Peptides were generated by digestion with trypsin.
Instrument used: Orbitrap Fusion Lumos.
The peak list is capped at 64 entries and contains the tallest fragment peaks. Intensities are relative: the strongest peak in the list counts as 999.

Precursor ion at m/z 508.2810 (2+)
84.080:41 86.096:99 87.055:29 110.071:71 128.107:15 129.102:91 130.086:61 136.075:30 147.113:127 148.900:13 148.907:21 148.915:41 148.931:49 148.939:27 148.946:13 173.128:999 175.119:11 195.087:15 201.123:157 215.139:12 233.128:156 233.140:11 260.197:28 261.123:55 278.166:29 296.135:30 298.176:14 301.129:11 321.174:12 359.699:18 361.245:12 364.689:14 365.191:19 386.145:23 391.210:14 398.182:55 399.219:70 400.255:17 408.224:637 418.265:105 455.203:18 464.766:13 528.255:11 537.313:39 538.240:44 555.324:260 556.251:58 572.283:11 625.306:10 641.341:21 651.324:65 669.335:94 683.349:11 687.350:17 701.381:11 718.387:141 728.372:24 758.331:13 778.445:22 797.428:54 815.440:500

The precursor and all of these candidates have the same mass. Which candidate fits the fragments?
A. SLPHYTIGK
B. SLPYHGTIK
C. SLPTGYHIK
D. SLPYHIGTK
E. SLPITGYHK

SLPYHGTIK (B). A count of matched b and y ions gives 9 for A, 13 for B, 10 for C, 11 for D and 8 for E.

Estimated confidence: 0.99
Explained peaks: {"imm(K-NH3)": 84.08, "imm(L/I)": 86.10, "imm(H)": 110.07, "y_1-H2O+": 129.10, "y_1-NH3+": 130.09, "imm(Y)": 136.08, "y_1+": 147.11, "a_2+": 173.13, "internal HG": 195.09, "b_2+": 201.12, "internal TI": 215.14, "internal PY-CO": 233.13, "y_2+": 260.20, "internal PY": 261.12, "y_5++": 278.17, "internal HGT": 296.14, "b_3+": 298.18, "internal YH": 301.13, "y_6++": 359.70, "y_3+": 361.25, "internal PYH": 398.18, "y_7-H2O++": 399.22, "y_4-H2O+": 400.26, "y_7++": 408.22, "y_4+": 418.27, "internal PYHG": 455.20, "y_8++": 464.77, "y_5-H2O+": 537.31, "y_5+": 555.32, "internal PYHGT": 556.25, "internal PYHGTI": 669.34, "y_6+": 718.39, "y_7-H2O+": 797.43, "y_7+": 815.44}